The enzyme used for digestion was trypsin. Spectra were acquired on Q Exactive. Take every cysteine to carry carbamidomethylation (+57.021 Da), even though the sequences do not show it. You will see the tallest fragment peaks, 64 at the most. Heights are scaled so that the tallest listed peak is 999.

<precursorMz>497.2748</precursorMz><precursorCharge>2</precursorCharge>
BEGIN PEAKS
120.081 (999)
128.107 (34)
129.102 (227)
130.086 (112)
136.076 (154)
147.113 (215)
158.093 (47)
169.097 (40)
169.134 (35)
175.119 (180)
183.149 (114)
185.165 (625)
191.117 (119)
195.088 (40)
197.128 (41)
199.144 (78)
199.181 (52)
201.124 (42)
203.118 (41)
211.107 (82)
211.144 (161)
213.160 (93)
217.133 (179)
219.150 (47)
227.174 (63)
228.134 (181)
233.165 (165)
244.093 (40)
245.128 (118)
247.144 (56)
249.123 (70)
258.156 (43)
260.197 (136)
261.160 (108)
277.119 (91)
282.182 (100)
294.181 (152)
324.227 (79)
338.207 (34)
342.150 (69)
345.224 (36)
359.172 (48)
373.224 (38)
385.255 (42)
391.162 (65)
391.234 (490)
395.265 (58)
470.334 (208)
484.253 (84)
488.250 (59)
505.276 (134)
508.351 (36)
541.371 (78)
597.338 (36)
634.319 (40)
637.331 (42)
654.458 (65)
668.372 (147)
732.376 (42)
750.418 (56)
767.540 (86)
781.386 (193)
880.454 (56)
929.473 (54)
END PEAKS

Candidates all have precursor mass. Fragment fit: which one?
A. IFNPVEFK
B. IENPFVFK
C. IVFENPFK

Answer: C
Matching b and y ions: 4 for A, 3 for B and 8 for C.

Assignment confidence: 0.99
Ions assigned: 120.081 = imm(F), 129.102 = y1-H2O, 130.086 = y1-NH3, 147.113 = y1, 185.165 = a2, 213.160 = b2, 217.133 = internal PF-CO, 219.150 = internal VF-CO, 244.093 = internal EN, 245.128 = internal PF, 247.144 = internal VF, 249.123 = internal FE-CO, 277.119 = internal FE, 294.181 = y2, 359.172 = internal NPF, 373.224 = y3-H2O, 391.162 = internal FEN, 391.234 = y3, 488.250 = y4-NH3, 505.276 = y4, 634.319 = y5, 781.386 = y6, 880.454 = y7
Probable co-eluting peptide: VQILAPIIK (2+, m/z 497.84): 228.134 = b2, 260.197 = y2, 470.334 = y4, 541.371 = y5, 654.458 = y6, 767.540 = y7